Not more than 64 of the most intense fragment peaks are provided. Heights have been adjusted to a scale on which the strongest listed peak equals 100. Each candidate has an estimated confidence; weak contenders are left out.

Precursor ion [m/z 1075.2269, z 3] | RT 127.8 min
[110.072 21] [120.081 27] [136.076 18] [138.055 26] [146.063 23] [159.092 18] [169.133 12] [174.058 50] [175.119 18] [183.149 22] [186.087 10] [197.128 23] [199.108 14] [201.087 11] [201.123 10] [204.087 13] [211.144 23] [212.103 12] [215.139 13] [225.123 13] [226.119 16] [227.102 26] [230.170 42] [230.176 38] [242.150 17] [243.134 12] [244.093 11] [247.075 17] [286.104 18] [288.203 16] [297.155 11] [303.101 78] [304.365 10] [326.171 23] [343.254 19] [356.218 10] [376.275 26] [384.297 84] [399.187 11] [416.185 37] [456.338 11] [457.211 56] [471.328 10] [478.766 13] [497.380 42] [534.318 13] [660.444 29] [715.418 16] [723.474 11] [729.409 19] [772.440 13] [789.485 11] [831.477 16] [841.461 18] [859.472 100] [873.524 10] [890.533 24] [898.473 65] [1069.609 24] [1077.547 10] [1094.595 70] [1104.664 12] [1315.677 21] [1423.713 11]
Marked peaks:
* 175.119 = y1 +R
* 288.203 = y2 +L
* 898.473 = y8
* 1094.595 = y10 +PV
* 1423.713 = y13 +AEE
* 343.254 = b1 +[TMT6plex]-L
* 456.338 = b2 +L
* 715.418 = b5 +GSD
* 772.440 = b6 +G
* 859.472 = b7 +S
* 1069.609 = b9 +PL
* 1315.677 = b11 +MD
* 841.461 = b7-H2O
* 831.477 = a7
* 297.155 = int(PQA)
* 326.171 = int(EPV)
* 457.211 = int(PLMD)
* 230.170 = tag ion
Sequence: [TMT6plex]-LLGSDGSPLMDMLQLAEEPVPQAGQELR (0.90)
PTMs: a TMT 6/10/11-plex tag on the N-terminus; Error: +3.8 ppm; Cleavages seen: 12 of 27; Source protein: Nicotinate phosphoribosyltransferase (NAPRT, Q6XQN6); Observed mass: 3222.659 Da

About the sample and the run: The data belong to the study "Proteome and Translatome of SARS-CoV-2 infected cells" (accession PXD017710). Taxon: Homo sapiens. Digest: trypsin. These are HCD spectra acquired on Q Exactive HF.